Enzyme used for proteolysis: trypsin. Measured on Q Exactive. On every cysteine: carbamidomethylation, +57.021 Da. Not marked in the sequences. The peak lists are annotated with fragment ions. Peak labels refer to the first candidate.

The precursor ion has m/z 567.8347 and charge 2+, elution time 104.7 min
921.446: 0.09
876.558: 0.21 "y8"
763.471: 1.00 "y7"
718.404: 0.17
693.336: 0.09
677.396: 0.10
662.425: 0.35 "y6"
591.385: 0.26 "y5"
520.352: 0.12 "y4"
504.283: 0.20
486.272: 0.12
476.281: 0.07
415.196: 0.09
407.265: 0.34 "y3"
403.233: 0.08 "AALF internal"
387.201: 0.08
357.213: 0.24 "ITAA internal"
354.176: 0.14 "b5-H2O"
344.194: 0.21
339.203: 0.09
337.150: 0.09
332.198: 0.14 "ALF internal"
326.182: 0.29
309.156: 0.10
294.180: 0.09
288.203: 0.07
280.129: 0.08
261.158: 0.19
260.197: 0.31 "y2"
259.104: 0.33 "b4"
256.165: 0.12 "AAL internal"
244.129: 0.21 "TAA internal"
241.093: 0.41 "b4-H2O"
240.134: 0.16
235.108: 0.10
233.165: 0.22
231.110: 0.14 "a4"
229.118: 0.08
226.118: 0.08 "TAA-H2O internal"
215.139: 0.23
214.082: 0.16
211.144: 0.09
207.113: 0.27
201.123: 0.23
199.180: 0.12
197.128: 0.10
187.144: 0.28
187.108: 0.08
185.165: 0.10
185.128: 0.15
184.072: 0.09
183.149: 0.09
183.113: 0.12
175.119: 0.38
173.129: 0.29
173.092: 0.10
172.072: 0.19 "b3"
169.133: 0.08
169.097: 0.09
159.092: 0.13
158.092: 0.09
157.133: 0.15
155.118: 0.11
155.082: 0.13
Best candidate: GGGSITAALFLK (0.99)
Modified residues: none; Chemical formula: C52H87N13O15; Calculated mass: 1133.6445 Da; Explained intensity: 42%; Stretches of unproven order: L11-K12